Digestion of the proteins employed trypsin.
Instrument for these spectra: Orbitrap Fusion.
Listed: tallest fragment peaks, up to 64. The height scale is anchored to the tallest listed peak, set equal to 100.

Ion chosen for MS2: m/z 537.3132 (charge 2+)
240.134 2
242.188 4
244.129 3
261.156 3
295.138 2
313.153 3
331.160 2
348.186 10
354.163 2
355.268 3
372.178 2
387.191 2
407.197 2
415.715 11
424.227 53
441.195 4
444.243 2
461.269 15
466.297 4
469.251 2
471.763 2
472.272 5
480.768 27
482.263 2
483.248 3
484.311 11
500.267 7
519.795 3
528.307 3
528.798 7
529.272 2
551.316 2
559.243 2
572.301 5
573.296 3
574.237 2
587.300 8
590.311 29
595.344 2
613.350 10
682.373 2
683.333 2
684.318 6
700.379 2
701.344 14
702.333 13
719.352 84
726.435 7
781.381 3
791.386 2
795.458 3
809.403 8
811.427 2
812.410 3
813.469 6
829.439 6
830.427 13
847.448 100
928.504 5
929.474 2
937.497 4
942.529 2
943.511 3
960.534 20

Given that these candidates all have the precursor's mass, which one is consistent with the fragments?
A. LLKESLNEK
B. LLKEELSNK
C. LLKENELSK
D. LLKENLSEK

B; LLKEELSNK.

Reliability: very strong, 99%
What each peak is: 261.156 = y2+ | 348.186 = y3+ | 461.269 = y4+ | 590.311 = y5+ | 719.352 = y6+ | 847.448 = y7+ | 424.227 = y7++ | 960.534 = y8+ | 480.768 = y8++ | 355.268 = b3+ | 484.311 = b4+ | 613.350 = b5+ | 726.435 = b6+ | 813.469 = b7+ | 244.129 = y2-NH3+ | 331.160 = y3-NH3+ | 444.243 = y4-NH3+ | 572.301 = y5-H2O+ | 701.344 = y6-H2O+ | 702.333 = y6-NH3+ | 829.439 = y7-H2O+ | 830.427 = y7-NH3+ | 415.715 = y7-NH3++ | 942.529 = y8-H2O+ | 943.511 = y8-NH3+ | 471.763 = y8-H2O++ | 466.297 = b4-H2O+ | 595.344 = b5-H2O+ | 795.458 = b7-H2O+ | 528.307 = prec-H2O++ | 528.798 = prec-NH3++ | 354.163 = int(EEL-H2O) | 372.178 = int(EEL) | 500.267 = int(LKEE)